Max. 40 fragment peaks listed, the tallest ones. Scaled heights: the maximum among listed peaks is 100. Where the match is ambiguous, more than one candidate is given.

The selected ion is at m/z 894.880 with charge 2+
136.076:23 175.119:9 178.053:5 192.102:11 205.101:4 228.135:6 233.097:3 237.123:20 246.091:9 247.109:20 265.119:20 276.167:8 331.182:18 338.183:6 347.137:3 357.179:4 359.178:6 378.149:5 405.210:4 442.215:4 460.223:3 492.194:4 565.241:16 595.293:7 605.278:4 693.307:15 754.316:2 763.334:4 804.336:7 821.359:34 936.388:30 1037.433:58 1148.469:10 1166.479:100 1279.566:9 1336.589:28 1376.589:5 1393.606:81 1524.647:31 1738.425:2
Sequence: YTMGGIETDQQC[Carbamidomethyl]ETR (confidence 0.99)
Molecular formula: C71H113N21O29S2; Calculated monoisotopic mass: 1787.7454 Da; Neutral mass: 1787.745 Da; Peptide ends: one end was not made by the enzyme; Order not shown by the fragments: Y1-T2
Fragment assignments: 136.076 is Y immonium; 175.119 is y1; 205.101 is internal-TM-CO; 228.135 is internal-GGI; 233.097 is internal-TM; 237.123 is a2; 246.091 is internal-MGG; 247.109 is b2-H2O; 265.119 is b2; 276.167 is y2; 347.137 is internal-TMGG; 357.179 is internal-GGIE; 359.178 is internal-MGGI; 378.149 is b3-H2O; 405.210 is y3; 492.194 is b5-H2O; 565.241 is y4; 605.278 is b6-H2O; 693.307 is y5; 754.316 is y13-NH3^2+; 804.336 is y6-NH3; 821.359 is y6; 936.388 is y7; 1037.433 is y8; 1148.469 is y9-H2O; 1166.479 is y9; 1279.566 is y10; 1336.589 is y11; 1376.589 is y12-NH3; 1393.606 is y12; 1524.647 is y13

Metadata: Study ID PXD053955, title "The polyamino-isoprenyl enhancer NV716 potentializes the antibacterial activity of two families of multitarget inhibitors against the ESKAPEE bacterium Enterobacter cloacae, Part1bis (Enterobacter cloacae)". This one is from Enterobacter cloacae. The protein sample was treated with trypsin for digestion. Instrument of acquisition: Q Exactive Plus. The peak lists were processed by MaxQuant, which moves fragments of known charge to their 1+ m/z.